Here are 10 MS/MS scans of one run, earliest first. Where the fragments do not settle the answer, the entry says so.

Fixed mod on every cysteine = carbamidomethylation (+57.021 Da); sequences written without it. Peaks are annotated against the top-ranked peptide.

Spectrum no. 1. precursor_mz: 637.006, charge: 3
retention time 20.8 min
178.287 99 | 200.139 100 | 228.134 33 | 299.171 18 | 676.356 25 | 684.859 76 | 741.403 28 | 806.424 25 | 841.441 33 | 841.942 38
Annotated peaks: 684.859: y13++, 741.403: y14++ +L, 841.441: y16++ +AE, 228.134: b2 +NL, 299.171: b3 +A, 200.139: a2, 841.942: y16++ M+1
Assignment: NLAELPASAAHSHQHVVK
Reliability: weak
Could also be: none

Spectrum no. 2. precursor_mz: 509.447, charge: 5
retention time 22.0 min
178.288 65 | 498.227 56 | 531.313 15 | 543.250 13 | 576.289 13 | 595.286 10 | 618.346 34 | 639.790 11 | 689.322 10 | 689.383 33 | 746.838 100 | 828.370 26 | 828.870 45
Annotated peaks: 531.313: y5, 618.346: y6 +S, 689.383: y7 +A, 595.286: b5, 639.790: b12++, 689.322: b13++ +V, 746.838: b14++ +D, 498.227: b14+++, 828.370: b15++ +Y, 828.870: b15++ M+1
Assignment: KAEEHISSSHGDVDYAQASAELAK
Reliability: strong
Could also be: none
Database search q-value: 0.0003

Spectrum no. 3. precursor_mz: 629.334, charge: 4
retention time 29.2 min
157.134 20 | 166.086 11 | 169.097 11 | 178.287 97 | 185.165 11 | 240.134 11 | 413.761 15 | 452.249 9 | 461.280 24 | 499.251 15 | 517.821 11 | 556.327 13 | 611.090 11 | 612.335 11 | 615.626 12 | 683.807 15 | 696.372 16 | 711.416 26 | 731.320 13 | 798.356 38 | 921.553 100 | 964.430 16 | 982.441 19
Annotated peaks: 711.416: y7, 921.553: y9 +PI, 461.280: y9++, 517.821: y10++ +I, 798.356: b7, 982.441: b9 +PS, 964.430: b9-H2O, 169.097: internal AP, 240.134: internal PAA, 499.251: internal PAATSA
Assignment: TIHTCNAPSPAATSAIPIGAHIVSK
Reliability: weak
Could also be: none

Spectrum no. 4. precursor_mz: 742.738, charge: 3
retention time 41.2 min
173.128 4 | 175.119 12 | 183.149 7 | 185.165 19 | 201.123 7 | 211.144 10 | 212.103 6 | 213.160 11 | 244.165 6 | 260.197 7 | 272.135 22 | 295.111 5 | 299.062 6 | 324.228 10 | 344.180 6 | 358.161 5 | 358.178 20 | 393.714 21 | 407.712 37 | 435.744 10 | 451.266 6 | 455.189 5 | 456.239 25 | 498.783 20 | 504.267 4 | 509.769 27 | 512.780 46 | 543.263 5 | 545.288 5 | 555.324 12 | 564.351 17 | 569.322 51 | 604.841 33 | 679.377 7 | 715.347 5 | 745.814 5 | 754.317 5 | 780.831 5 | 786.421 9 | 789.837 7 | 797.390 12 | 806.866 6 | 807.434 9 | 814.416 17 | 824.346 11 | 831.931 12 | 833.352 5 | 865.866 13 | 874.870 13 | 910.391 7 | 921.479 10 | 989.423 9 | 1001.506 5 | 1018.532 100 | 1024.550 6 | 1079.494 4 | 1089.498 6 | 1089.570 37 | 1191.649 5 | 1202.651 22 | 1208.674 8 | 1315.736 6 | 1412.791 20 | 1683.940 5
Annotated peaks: 175.119: y1 +R, 451.266: y3 +YL, 564.351: y4 +I, 679.377: y5 +D, 807.434: y6 +Q, 921.479: y7 +N, 1018.532: y8 +P, 509.769: y8++, 1089.570: y9 +A, 545.288: y9++, 1202.651: y10 +L, 1315.736: y11 +L, 1412.791: y12 +P, 1683.940: y15 +TAV, 543.263: b4, 272.135: b4++, 715.347: b6 +TA, 358.178: b6++, 814.416: b7 +V, 407.712: b7++, 456.239: b8++ +P, 1024.550: b9 +L, 512.780: b9++, 569.322: b10++ +L, 1208.674: b11 +A, 604.841: b11++, 831.931: b15++, 1001.506: y8-NH3, 797.390: b7-NH3, 504.267: b9-NH3++, 1191.649: b11-NH3, 786.421: a7, 183.149: internal PL-CO, 211.144: internal PL, 212.103: internal PN, 324.228: internal PLL, 455.189: internal PNQD
Assignment: RRDDTAVPLLAPNQDIYLR
Reliability: very strong
Could also be: none
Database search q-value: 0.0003

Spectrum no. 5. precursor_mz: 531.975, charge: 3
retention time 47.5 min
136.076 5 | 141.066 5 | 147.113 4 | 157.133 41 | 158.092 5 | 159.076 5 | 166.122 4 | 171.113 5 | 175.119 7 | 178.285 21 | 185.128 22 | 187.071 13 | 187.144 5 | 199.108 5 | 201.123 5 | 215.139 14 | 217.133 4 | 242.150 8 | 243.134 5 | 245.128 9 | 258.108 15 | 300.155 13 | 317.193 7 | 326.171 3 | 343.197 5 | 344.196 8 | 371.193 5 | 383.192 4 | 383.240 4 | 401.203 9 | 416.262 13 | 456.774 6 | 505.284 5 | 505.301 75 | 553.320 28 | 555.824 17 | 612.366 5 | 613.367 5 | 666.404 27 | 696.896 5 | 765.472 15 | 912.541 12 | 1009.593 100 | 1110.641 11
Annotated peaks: 175.119: y1 +R, 317.193: y3 +AA, 416.262: y4 +V, 553.320: y5 +H, 666.404: y6 +L, 765.472: y7 +V, 383.240: y7++, 912.541: y8 +F, 456.774: y8++, 1009.593: y9 +P, 505.301: y9++, 1110.641: y10 +T, 555.824: y10++, 612.366: y11++ +L, 185.128: b2 +LA, 242.150: b3 +G, 371.193: b4 +E, 158.092: y1-NH3, 157.133: a2, 343.197: a4, 159.076: internal GE-CO, 171.113: internal VA, 187.071: internal GE, 187.144: internal LT-CO, 199.108: internal TP, 215.139: internal LT, 217.133: internal PF-CO, 243.134: internal EL, 245.128: internal PF, 258.108: internal AGE, 300.155: internal GEL, 344.196: internal PFV, 401.203: internal GELT
Assignment: LAGELTPFVLHVAAR
Reliability: very strong
Could also be: none
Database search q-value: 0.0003

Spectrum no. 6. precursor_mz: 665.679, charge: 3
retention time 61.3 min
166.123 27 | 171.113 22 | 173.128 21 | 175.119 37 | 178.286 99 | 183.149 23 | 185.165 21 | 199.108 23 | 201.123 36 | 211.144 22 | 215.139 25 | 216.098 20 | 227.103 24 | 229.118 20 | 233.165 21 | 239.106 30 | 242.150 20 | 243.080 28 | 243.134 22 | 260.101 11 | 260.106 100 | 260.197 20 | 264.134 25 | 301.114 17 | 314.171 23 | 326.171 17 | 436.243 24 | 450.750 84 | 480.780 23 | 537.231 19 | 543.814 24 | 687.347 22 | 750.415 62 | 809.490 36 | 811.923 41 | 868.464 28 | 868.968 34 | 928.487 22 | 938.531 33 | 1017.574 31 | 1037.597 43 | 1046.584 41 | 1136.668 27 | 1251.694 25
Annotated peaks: 260.197: y2 +LK, 809.490: y7, 938.531: y8 +E, 1037.597: y9 +V, 1136.668: y10 +V, 1251.694: y11 +D, 811.923: y15++, 868.464: y16++ +L, 260.106: b2 +MQ, 243.080: b2-NH3, 301.114: internal GEN, 314.171: internal DVV, 868.968: y16++ M+1
Assignment: MQLGENADVVEHLGELLK
Reliability: strong
Could also be: none
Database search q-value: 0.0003

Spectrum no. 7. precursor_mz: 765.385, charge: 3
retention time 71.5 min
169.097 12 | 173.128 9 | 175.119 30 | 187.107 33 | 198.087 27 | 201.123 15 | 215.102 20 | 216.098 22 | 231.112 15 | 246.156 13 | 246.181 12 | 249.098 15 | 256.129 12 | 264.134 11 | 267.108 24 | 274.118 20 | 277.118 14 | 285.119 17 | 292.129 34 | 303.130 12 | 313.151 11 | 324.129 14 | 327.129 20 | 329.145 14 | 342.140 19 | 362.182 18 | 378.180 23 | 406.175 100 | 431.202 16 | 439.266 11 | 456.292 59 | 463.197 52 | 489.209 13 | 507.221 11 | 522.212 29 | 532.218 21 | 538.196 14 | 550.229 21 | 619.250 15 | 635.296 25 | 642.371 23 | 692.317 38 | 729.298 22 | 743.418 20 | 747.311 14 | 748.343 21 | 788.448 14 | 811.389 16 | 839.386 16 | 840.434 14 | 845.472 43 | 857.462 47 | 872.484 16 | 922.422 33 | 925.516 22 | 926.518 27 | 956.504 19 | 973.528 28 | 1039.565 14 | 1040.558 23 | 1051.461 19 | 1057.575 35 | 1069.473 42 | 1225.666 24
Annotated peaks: 175.119: y1 +R, 246.156: y2 +A, 456.292: y4 +PI, 642.371: y5 +W, 743.418: y6 +T, 857.462: y7 +N, 1057.575: y9 +SL, 1225.666: y11 +PA, 249.098: b2 +[Gln->pyro-Glu]-QH, 362.182: b3 +I, 522.212: b4 +C, 635.296: b5 +L, 692.317: b6 +G, 839.386: b7 +F, 1069.473: b9 +TE, 439.266: y4-NH3, 840.434: y7-NH3, 1039.565: y9-H2O, 1040.558: y9-NH3, 922.422: b8-H2O, 1051.461: b9-H2O, 811.389: a7, 256.129: internal PAS
Assignment: [Gln->pyro-Glu]-QHICLGFTEPASLNTWPIAR
Reliability: very strong
Could also be: none
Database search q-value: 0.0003

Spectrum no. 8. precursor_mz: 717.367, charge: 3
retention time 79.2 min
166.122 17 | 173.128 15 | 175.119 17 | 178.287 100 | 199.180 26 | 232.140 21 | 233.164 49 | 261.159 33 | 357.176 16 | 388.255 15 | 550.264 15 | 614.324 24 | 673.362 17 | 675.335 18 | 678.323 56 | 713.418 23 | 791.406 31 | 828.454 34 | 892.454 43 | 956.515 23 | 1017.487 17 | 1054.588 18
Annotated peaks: 175.119: y1 +R, 550.264: y4 +DM[Oxidation]L, 678.323: y5 +Q, 791.406: y6 +I, 892.454: y7 +T, 261.159: b2 +IF, 675.335: b6, 1017.487: b9 +VNE, 614.324: y5-CH4SO, 828.454: y7-CH4SO, 956.515: y8-CH4SO, 233.164: a2, 357.176: internal NEL
Assignment: IFVDEAVNELQTIQDM[Oxidation]LR
Reliability: strong
Could also be: none
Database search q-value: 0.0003

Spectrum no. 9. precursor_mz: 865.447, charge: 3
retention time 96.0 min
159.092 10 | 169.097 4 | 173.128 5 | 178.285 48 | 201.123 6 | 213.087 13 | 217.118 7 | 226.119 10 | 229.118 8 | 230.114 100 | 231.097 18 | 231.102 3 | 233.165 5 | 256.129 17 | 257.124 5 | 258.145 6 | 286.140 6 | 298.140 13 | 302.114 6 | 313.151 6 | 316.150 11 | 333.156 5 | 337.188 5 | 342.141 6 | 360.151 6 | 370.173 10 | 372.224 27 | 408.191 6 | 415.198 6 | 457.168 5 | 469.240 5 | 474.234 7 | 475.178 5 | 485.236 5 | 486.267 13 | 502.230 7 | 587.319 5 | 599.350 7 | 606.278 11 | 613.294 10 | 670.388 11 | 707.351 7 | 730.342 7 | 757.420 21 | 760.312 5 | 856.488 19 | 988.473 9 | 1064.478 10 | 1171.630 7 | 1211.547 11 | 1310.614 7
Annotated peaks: 372.224: y3 +PQK, 486.267: y4 +N, 599.350: y5 +I, 670.388: y6 +A, 757.420: y7 +S, 856.488: y8 +V, 1171.630: y11 +DSI, 333.156: b3 +FGQ, 707.351: b6 +NFL, 1064.478: b9 +NDQ, 1211.547: b10 +F, 1310.614: b11 +V, 258.145: y2-NH3, 469.240: y4-NH3, 298.140: internal IDS-H2O, 316.150: internal IDS
Assignment: FGQNFLNDQFVIDSIVSAINPQK
Reliability: very strong
Could also be: none
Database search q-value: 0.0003

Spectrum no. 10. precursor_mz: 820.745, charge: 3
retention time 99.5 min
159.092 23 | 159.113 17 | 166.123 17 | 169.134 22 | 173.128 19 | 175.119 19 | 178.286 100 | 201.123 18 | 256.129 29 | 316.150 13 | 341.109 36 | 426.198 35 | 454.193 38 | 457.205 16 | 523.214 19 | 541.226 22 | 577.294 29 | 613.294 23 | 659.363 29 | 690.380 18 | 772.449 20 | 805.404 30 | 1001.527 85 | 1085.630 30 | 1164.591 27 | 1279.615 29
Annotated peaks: 175.119: y1 +R, 577.294: y5, 690.380: y6 +I, 805.404: y7 +D, 1001.527: y9 +PV, 1164.591: y10 +Y, 1279.615: y11 +D, 341.109: b3 +[Gln->pyro-Glu]-QND, 454.193: b4 +I, 541.226: b5 +S, 523.214: b5-H2O, 426.198: a4, 173.128: internal IS-CO, 201.123: internal IS, 316.150: internal DIS
Assignment: [Gln->pyro-Glu]-QNDISSIVVELDYPVDISEVSR
Reliability: strong
Could also be: none
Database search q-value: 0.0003

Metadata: The sample material stems from Escherichia coli. Anti-FLAG pulldown with TEV elution; sulfo-SDA crosslinking (50-1000 µM) with UV stimulation at 365 nm; LysC/trypsin digestion; Superdex peptide SEC fractionation; nanoLC on 50 cm EASY-Spray C18; Orbitrap Fusion Lumos DDA with HCD; xiSEARCH. The sample was digested using trypsin. Spectrometer: Orbitrap Fusion Lumos.